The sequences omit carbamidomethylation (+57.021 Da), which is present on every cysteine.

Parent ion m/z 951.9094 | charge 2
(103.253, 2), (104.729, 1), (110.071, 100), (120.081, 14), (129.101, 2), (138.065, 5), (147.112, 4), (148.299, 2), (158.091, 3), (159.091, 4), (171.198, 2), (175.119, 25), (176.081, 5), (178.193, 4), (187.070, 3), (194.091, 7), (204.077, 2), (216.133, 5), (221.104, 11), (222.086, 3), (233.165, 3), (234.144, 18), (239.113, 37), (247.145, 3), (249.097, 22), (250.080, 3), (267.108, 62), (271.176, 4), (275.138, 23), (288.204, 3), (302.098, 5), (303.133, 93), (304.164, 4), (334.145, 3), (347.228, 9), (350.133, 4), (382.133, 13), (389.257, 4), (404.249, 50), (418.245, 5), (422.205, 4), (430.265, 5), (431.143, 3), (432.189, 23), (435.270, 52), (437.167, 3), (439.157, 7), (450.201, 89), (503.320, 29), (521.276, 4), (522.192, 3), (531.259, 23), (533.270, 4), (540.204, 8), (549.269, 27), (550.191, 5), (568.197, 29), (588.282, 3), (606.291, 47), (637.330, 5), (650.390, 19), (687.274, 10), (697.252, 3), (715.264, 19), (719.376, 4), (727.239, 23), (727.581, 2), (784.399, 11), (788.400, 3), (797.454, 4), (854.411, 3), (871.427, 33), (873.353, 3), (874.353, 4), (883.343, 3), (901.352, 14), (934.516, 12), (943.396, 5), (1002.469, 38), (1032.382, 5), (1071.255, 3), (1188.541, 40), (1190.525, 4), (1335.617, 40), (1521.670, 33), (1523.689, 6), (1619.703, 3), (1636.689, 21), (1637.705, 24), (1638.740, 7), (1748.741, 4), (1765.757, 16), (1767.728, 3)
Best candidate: HEDGEFWMSFSDFLR
Conf.: 0.99
Formula: C87H115N21O26S | Mass error: -0.0 ppm | Backbone bonds with an ion: 13 of 14 | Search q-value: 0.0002 | Precursor neutral mass: 1901.804 Da | Order not fixed by the main ion series: S11-D12
What each peak is: y1 +R 175.119; y2 +L 288.204; y3 +F 435.270; y5 +SD 637.330; y6 +F 784.399; y7 +S 871.427; y8 +M 1002.469; y9 +W 1188.541; y10 +F 1335.617; y12 +GE 1521.670; y13 +D 1636.689; y14 +E 1765.757; b2 +HE 267.108; b3 +D 382.133; b4 +G 439.157; b5 +E 568.197; b6 +F 715.264; b7 +W 901.352; b8 +M 1032.382; y1-NH3 158.091; y2-NH3 271.176; y3-NH3 418.245; y4-NH3 533.270; y7-NH3 854.411; y13-NH3 1619.703; y14-NH3 1748.741; b2-H2O 249.097; b5-H2O 550.191; b6-H2O 697.252; b7-H2O 883.343; a2 239.113; a5 540.204; a6 687.274; a7 873.353; precursor-NH3++ 943.396; GE internal 187.070; EDG internal 302.098; FSD internal 350.133; EDGE internal 431.143; SFSD internal 437.167; immonium H 110.071; immonium F 120.081; immonium W 159.091; y13 13C 1637.705

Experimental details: The digesting enzyme was trypsin. MS/MS acquired on Orbitrap Fusion Lumos.